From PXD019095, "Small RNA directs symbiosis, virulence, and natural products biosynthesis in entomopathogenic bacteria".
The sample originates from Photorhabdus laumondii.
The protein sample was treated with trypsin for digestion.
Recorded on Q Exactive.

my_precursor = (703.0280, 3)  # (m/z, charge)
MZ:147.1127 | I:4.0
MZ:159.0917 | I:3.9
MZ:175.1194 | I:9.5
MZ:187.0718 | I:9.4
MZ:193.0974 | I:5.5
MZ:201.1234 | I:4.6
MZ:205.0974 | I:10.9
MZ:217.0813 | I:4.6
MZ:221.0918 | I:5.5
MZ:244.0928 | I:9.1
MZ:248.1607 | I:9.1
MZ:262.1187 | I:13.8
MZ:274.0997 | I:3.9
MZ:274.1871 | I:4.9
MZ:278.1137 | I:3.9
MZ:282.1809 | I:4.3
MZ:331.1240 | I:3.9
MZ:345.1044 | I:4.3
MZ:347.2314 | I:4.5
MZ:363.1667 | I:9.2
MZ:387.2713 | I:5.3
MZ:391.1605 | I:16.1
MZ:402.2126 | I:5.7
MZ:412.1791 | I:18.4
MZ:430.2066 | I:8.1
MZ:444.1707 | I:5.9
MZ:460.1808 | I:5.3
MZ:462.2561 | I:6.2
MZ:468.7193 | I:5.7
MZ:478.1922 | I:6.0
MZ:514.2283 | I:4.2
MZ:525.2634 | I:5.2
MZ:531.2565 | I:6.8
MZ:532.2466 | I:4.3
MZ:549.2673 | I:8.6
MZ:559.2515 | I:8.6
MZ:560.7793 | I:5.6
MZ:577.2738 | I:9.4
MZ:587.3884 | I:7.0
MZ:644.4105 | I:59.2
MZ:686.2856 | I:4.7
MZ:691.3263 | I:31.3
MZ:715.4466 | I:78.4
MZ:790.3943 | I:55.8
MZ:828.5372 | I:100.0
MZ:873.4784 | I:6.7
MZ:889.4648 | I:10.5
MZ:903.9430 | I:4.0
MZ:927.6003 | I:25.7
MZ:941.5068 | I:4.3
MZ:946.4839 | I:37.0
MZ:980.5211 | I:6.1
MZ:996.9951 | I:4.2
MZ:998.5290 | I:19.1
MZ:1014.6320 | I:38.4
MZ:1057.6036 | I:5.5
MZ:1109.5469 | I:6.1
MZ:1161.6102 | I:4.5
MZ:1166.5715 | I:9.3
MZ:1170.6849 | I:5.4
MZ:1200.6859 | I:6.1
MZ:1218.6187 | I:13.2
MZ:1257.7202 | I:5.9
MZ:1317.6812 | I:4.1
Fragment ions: 147.1127 -> y1, 159.0917 -> imm. W, 193.0974 -> b3-NH3(2+), 248.1607 -> y2, 278.1137 -> int. GYG, 345.1044 -> int. NDD, 347.2314 -> y3, 402.2126 -> b3, 444.1707 -> int. VNDD, 462.2561 -> y4, 691.3263 -> y6, 790.3943 -> y7, 889.4648 -> y8, 941.5068 -> b8, 946.4839 -> y9, 980.5211 -> b9-H2O, 998.5290 -> b9, 1109.5469 -> y10, 1161.6102 -> b10, 1166.5715 -> y11, 1218.6187 -> b11, 1317.6812 -> b12
Shortlist:
* KSWPLSELGYGVVNDDVTK (0.99)
PTMs: none
Formula: C95H147N23O31
Calculated monoisotopic mass: 2106.0633 Da
Precursor error: -0.6 ppm
Intensity explained: 31%
Protein match: Threonine synthase (thrC, A0A6L9JS78)
Residues: 319-337
Species: Photorhabdus laumondii
Observed mass: 2106.062 Da
Order taken from the database: K1-W3, P4-L8, N14-D15
Probably mixed in: FGGESVLAGSIIVR (2+, m/z 702.90): 175.1194 -> y1, 205.0974 -> b2, 262.1187 -> b3, 274.1871 -> y2, 387.2713 -> y3, 391.1605 -> b4, 478.1922 -> b5, 587.3884 -> y5, 644.4105 -> y6, 715.4466 -> y7, 828.5372 -> y8, 927.6003 -> y9, 1014.6320 -> y10, 1200.6859 -> y12, 1257.7202 -> y13